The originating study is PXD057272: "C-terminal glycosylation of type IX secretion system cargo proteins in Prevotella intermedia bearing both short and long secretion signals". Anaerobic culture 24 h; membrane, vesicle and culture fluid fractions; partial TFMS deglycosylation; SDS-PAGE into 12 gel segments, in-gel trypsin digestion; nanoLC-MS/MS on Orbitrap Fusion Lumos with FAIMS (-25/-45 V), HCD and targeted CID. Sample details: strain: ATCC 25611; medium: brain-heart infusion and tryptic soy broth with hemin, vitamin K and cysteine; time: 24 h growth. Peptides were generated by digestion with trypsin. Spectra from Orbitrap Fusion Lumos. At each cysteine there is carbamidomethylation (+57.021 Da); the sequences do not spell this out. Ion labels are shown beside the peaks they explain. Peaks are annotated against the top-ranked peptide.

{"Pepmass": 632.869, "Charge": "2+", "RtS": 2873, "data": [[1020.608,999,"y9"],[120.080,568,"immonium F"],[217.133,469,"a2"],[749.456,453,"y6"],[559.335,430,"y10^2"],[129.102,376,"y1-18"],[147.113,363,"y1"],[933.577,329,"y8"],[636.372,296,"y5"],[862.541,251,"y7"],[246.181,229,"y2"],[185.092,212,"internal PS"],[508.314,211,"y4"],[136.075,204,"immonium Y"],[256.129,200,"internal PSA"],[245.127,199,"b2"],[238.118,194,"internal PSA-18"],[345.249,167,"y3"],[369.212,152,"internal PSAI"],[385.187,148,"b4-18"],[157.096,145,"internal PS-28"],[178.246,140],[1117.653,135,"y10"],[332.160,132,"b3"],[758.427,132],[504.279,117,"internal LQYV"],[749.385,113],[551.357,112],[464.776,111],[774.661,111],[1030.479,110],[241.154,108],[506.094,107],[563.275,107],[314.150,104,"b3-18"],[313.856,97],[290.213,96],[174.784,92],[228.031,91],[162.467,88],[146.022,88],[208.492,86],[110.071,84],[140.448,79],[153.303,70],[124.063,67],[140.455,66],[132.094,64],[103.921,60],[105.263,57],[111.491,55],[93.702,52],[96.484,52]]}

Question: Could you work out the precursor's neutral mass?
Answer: A neutral mass of 1263.723 Da follows from (m/z − 1.00728) × 2.

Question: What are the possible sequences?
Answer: FPSAILQYVVK
Match confidence: 99%
Lower-ranked matches: none found

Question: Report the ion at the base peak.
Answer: That's y9 at m/z 1020.608, in other words the last 9 residues (SAILQYVVK), charge 1+.

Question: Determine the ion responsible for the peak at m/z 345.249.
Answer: The signal at m/z 345.249 is annotated y3: the last 3 residues (VVK), charge 1+.